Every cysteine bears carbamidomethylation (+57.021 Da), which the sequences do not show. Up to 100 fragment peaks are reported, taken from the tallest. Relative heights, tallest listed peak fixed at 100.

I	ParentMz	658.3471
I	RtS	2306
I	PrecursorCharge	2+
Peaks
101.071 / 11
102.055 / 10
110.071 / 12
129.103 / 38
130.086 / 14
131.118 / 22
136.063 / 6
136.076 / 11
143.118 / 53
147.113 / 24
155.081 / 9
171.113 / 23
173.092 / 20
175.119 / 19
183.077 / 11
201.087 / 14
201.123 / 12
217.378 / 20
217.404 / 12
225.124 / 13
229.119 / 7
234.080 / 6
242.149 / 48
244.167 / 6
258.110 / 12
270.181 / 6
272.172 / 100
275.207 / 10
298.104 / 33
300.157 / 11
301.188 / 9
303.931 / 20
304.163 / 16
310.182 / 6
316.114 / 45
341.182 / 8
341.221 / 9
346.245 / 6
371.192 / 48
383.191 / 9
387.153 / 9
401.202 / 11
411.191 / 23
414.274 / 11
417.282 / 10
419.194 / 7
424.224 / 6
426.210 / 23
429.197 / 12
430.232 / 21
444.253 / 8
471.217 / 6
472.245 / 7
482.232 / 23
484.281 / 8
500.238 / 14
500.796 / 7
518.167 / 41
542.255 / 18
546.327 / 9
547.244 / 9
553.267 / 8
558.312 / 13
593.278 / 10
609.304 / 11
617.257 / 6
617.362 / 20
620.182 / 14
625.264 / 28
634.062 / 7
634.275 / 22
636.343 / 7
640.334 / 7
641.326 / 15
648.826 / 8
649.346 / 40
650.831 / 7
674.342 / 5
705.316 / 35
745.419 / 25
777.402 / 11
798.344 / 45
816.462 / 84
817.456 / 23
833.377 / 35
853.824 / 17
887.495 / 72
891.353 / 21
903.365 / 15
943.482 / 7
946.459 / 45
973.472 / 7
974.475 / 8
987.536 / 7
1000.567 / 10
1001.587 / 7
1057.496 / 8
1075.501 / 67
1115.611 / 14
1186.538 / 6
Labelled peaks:
147.113: y1
275.207: y2
346.245: y3
417.282: y4
546.327: y5
617.362: y6
745.419: y7
816.462: y8
887.495: y9
444.253: y9++
1000.567: y10
500.796: y10++
1115.611: y11
558.312: y11++
201.087: b2
316.114: b3
429.197: b4
500.238: b5
129.103: y1-H2O
130.086: y1-NH3
183.077: b2-H2O
298.104: b3-H2O
411.191: b4-H2O
482.232: b5-H2O
553.267: b6-H2O
102.055: a1
173.092: a2
401.202: a4
649.346: precursor-H2O++
300.157: int. ADL
101.071: imm Q
Candidate sequences: {"EADLAAQAEAAKK": "confident, 99%"}
Modifications: none
Formula: C55H94N16O21
Theoretical neutral mass: 1314.6779 Da
Precursor mass error: +1.3 ppm
Matched intensity: 35%
Taxon: Mus musculus
Precursor neutral mass: 1314.680 Da
Probable co-eluting peptide: IQELQASQDER (2+, m/z 658.83): y1 175.119, b2 242.149, y2 304.163, b3 371.192, b4 484.281, y4 547.244, y5 634.275, y6 705.316, y7 833.377, y8 946.459, y9 1075.501

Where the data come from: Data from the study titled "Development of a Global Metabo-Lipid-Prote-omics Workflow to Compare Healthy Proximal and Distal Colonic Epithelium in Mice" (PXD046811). In terms of species, the sample is from Mus musculus. The sample: genotype: wild type; health: healthy. The protease used was trypsin. Fragment spectra were generated by HCD and measured on Q Exactive HF-X.